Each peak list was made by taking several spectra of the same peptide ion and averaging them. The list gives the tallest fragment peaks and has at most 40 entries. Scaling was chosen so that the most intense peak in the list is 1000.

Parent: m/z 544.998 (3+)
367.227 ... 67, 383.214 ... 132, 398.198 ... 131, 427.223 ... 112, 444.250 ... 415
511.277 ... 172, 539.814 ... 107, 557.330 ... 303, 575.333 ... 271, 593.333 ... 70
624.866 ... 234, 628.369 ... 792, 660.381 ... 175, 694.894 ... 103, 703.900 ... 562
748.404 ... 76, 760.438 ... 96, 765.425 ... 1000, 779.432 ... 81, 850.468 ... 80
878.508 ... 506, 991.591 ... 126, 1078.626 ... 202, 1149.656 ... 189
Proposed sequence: LLSAVASLLHALPATR
Probability correct: 0.99
Formula: C74H129N21O20; Calculated mass: 1631.9723 Da; Matched intensity: 91%; Bond coverage: 12 of 15; Order not fixed by the main ion series: P13-R16
Annotation:
367.227 ... 67 (b4-H2O), 383.214 ... 132 (y7²⁺), 398.198 ... 131 (unassigned), 427.223 ... 112 (y4-NH3), 444.250 ... 415 (y4)
511.277 ... 172 (unassigned), 539.814 ... 107 (y10²⁺), 557.330 ... 303 (y5), 575.333 ... 271 (y11²⁺), 593.333 ... 70 (unassigned)
624.866 ... 234 (y12²⁺), 628.369 ... 792 (y6), 660.381 ... 175 (y13²⁺), 694.894 ... 103 (y14-H2O²⁺), 703.900 ... 562 (y14²⁺)
748.404 ... 76 (y7-NH3), 760.438 ... 96 (y15²⁺), 765.425 ... 1000 (y7), 779.432 ... 81 (unassigned), 850.468 ... 80 (unassigned)
878.508 ... 506 (y8), 991.591 ... 126 (y9), 1078.626 ... 202 (y10), 1149.656 ... 189 (y11)

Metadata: Source species: Zea mays. For these spectra the fragmentation method was CID.